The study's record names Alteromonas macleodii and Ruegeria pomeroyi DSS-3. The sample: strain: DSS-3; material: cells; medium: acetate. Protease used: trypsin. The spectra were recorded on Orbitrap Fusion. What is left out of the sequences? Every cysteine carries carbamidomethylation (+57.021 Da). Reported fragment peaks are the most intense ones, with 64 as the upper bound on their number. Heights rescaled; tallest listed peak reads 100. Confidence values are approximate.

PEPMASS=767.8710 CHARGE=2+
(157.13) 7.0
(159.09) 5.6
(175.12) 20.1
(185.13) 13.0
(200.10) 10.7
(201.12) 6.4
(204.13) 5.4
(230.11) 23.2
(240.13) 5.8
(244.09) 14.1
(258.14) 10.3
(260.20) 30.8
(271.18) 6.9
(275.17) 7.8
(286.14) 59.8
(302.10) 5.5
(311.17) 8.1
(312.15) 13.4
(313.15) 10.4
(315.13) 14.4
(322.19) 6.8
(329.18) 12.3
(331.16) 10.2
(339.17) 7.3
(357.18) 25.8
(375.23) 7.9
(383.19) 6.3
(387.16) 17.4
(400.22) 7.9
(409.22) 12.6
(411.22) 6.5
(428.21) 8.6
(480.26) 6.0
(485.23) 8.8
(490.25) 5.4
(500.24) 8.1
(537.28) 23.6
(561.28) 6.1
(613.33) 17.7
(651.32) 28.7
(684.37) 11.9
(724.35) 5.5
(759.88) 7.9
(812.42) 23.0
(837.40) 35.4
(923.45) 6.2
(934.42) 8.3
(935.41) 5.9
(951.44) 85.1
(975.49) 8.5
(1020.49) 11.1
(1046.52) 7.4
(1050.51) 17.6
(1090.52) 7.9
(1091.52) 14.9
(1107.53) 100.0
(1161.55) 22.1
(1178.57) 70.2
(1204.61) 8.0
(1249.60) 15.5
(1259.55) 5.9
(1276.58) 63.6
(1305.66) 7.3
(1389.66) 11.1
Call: GDLAAGVNWNGASFR, 99%
Theoretical neutral mass: 1533.7324 Da; Precursor mass error: -3.3 ppm; Matched intensity: 58%; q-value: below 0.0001; From protein: Putrescine-binding periplasmic protein (potD, Q5LT08); Species: Ruegeria pomeroyi; Residues the ladder does not order: G1-L3
Fragment ions:
y1	175.12
y2	322.19
y3	409.22
y4	480.26
y5	537.28
y6	651.32
y7	837.40
y8	951.44
y9	1050.51
y10	1107.53
y11	1178.57
y12	1249.60
b3	286.14
b4	357.18
b5	428.21
b6	485.23
y8-NH3	934.42
y11-NH3	1161.55
b4-H2O	339.17
a3	258.14
a4	329.18
int LA-CO	157.13
int LA	185.13
int AAG	200.10
immonium W	159.09
Apparently also in the isolation window: RDDLIAQYADDLK (2+, m/z 768.39): y2 260.20, y3 375.23, b3 387.16, y4 490.25, b4 500.24, y5 561.28, b5 613.33, b6 684.37, y6 724.35, b7 812.42, b8 975.49, b9 1046.52, b11 1276.58, b12 1389.66